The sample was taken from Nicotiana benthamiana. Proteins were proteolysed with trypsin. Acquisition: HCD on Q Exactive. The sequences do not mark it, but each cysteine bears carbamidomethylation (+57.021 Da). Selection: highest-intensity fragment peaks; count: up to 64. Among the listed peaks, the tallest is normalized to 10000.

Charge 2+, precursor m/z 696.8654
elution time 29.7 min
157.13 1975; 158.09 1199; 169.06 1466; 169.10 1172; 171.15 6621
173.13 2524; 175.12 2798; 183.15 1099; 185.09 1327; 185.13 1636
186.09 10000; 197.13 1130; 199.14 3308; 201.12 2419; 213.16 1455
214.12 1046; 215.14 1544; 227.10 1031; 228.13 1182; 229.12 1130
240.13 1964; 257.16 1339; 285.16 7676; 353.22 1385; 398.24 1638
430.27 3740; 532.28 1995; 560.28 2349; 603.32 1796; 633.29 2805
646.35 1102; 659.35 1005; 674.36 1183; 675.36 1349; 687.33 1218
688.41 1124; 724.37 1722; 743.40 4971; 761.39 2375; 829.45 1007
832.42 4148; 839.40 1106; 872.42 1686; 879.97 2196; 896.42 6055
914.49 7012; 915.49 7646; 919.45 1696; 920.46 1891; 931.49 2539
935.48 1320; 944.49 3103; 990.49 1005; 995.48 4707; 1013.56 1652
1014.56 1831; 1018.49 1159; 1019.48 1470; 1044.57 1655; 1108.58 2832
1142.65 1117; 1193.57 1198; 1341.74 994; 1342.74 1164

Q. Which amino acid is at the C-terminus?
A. K, that is, lysine.

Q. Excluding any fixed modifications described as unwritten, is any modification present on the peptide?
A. Reportable modification: yes; oxidation on M9.

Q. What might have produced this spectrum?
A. ANVLVGDFM(+15.99)PSVK
Estimated confidence: 99%

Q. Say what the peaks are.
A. 158.09 (a2+), 169.06 (b2-NH3+), 186.09 (b2+), 257.16 (a3+), 285.16 (b3+), 398.24 (b4+), 430.27 (y4+), 560.28 (y5-NH3+), 724.37 (y6+), 832.42 (y8-CH4SO+), 839.40 (y7+), 896.42 (y8+), 931.49 (y9-CH4SO+), 995.48 (y9+), 1044.57 (y10-CH4SO+), 1108.58 (y10+)
Looks chimeric with: ALAGDKDEAFFSASAAAQASR/3 at m/z 695.34, with 175.12 (y1+), 185.13 (b2+), 532.28 (y5+), 603.32 (y6+), 674.36 (y7+), 761.39 (y8+), 919.45 (y10+)